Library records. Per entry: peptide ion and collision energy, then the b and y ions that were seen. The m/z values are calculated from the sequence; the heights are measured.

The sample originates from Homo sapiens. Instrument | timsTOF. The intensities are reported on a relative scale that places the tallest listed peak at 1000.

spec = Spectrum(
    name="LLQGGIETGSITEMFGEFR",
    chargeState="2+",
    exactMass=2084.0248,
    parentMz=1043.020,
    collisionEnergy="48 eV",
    Mz=np.array([355.234, 412.255, 469.277, 508.251, 582.361, 655.320, 711.404, 786.360, 812.451, 869.473, 915.403, 1016.451, 1129.535, 1216.567, 1273.588, 1374.636, 1503.678]),
    ab=np.array([263, 1000, 707, 748, 990, 737, 606, 990, 727, 465, 616, 748, 535, 111, 596, 495, 414]),
    ion=["b3", "b4", "b5", "y4", "b6", "y5", "b7", "y6", "b8", "b9", "y7", "y8", "y9", "y10", "y11", "y12", "y13"]
)

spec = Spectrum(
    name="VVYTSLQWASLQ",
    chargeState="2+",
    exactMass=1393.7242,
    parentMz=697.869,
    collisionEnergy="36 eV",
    Mz=np.array([260.160, 362.207, 463.255, 550.287, 604.309, 732.367, 791.430, 932.484, 977.509, 1048.546]),
    ab=np.array([416, 742, 978, 820, 1000, 146, 674, 494, 506, 236]),
    ion=["y2", "b3", "b4", "b5", "y5", "y6", "b7", "y8", "b8", "b9"]
)

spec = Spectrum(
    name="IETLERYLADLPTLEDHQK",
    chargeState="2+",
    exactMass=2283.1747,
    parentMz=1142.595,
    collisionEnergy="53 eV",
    Mz=np.array([457.266, 527.257, 656.300, 769.384, 1204.621, 1266.632]),
    ab=np.array([308, 1000, 961, 808, 615, 673]),
    ion=["b4", "y4", "y5", "y6", "b10", "y11"]
)

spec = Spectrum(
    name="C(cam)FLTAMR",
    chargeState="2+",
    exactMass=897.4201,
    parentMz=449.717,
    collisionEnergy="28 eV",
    Mz=np.array([377.197, 421.190, 478.244, 591.328, 738.397]),
    ab=np.array([281, 563, 637, 1000, 81]),
    ion=["y3", "b3", "y4", "y5", "y6"]
)

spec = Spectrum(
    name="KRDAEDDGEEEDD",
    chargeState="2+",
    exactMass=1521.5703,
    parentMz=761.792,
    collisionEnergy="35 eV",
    Mz=np.array([378.114, 400.230, 471.267, 507.157, 636.200, 693.221, 715.337, 830.364, 887.385, 923.275, 1016.428, 1145.471, 1274.513]),
    ab=np.array([400, 486, 229, 1000, 286, 643, 407, 364, 171, 257, 136, 836, 307]),
    ion=["y3", "b3", "b4", "y4", "y5", "y6", "b6", "b7", "b8", "y8", "b9", "b10", "b11"]
)

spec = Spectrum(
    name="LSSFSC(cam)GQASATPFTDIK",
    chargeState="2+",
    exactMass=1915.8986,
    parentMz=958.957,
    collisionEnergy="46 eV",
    Mz=np.array([288.155, 435.224, 476.271, 682.286, 720.393, 821.440, 892.477, 938.404, 979.509, 1050.547, 1178.605, 1197.521, 1235.627, 1395.657]),
    ab=np.array([383, 402, 738, 878, 981, 1000, 467, 421, 486, 551, 346, 336, 355, 626]),
    ion=["b3", "b4", "y4", "b6", "y6", "y7", "y8", "b9", "y9", "y10", "y11", "b12", "y12", "y13"]
)

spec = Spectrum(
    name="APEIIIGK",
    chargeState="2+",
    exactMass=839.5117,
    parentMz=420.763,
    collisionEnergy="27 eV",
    Mz=np.array([204.134, 298.140, 317.218, 411.224, 430.302, 524.308, 543.386, 672.429, 694.413, 769.482]),
    ab=np.array([522, 317, 652, 373, 776, 534, 484, 1000, 280, 311]),
    ion=["y2", "b3", "y3", "b4", "y4", "b5", "y5", "y6", "b7", "y7"]
)

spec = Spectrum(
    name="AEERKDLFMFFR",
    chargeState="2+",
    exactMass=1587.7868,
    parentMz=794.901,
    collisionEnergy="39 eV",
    Mz=np.array([600.296, 614.326, 729.353, 747.365, 842.437, 860.449, 975.476, 989.505]),
    ab=np.array([810, 310, 670, 500, 820, 670, 490, 1000]),
    ion=["y4", "b5", "b6", "y5", "b7", "y6", "y7", "b8"]
)

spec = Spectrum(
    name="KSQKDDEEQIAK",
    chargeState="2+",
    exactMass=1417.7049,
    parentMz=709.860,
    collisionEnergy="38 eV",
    Mz=np.array([459.293, 472.288, 717.378, 832.405, 947.432, 960.427, 1088.485, 1203.585]),
    ab=np.array([115, 667, 736, 816, 1000, 241, 391, 310]),
    ion=["y4", "b4", "y6", "y7", "y8", "b8", "b9", "y10"]
)

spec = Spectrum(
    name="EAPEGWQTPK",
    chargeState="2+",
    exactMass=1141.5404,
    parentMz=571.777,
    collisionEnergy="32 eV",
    Mz=np.array([244.166, 345.213, 473.272, 484.204, 659.351, 670.283, 716.373, 845.415, 942.468, 996.442]),
    ab=np.array([229, 202, 475, 497, 432, 148, 1000, 60, 896, 366]),
    ion=["y2", "y3", "y4", "b5", "y5", "b6", "y6", "y7", "y8", "b9"]
)

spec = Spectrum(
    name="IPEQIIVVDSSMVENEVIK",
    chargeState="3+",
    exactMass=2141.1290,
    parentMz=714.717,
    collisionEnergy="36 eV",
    Mz=np.array([260.197, 468.245, 481.255, 524.771, 568.287, 581.329, 602.351, 694.413, 731.393, 793.482, 830.462, 892.550, 961.502, 1007.577, 1135.566, 1250.593]),
    ab=np.array([705, 887, 896, 296, 548, 748, 1000, 548, 565, 722, 922, 974, 652, 365, 565, 87]),
    ion=["y2", "b4", "y8++", "y9++", "y10++", "b5", "y5", "b6", "y6", "b7", "y7", "b8", "y8", "b9", "y10", "y11"]
)

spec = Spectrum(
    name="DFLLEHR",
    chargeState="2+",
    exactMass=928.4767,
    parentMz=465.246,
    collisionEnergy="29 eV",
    Mz=np.array([263.103, 312.178, 376.187, 441.220, 489.271, 554.305, 618.313, 667.389]),
    ab=np.array([820, 353, 733, 160, 387, 920, 60, 1000]),
    ion=["b2", "y2", "b3", "y3", "b4", "y4", "b5", "y5"]
)

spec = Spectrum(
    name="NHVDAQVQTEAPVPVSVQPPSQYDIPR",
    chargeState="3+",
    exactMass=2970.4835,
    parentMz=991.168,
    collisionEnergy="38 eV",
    Mz=np.array([272.172, 536.775, 597.281, 600.804, 645.807, 663.346, 764.369, 791.915, 836.918, 925.494, 950.482, 1072.542, 1122.517, 1193.555, 1200.601, 1299.669, 1389.676]),
    ab=np.array([827, 939, 1000, 908, 663, 286, 755, 877, 898, 745, 796, 979, 265, 551, 408, 398, 428]),
    ion=["y2", "y9++", "b11++", "y10++", "b12++", "y5", "b7", "y14++", "b16++", "y17++", "b18++", "y9", "b10", "b11", "y10", "y11", "b13"]
)

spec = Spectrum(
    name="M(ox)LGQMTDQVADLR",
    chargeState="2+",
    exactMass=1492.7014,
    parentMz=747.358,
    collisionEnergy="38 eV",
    Mz=np.array([261.127, 288.203, 318.148, 403.230, 446.207, 474.267, 573.336, 577.247, 678.295, 701.394, 793.322, 816.421, 917.469, 921.380, 1020.449, 1048.509, 1176.568, 1206.513, 1233.589]),
    ab=np.array([513, 404, 409, 689, 404, 777, 244, 549, 233, 1000, 171, 363, 513, 47, 98, 373, 140, 295, 451]),
    ion=["b2", "y2", "b3", "y3", "b4", "y4", "y5", "b5", "b6", "y6", "b7", "y7", "y8", "b8", "b9", "y9", "y10", "b11", "y11"]
)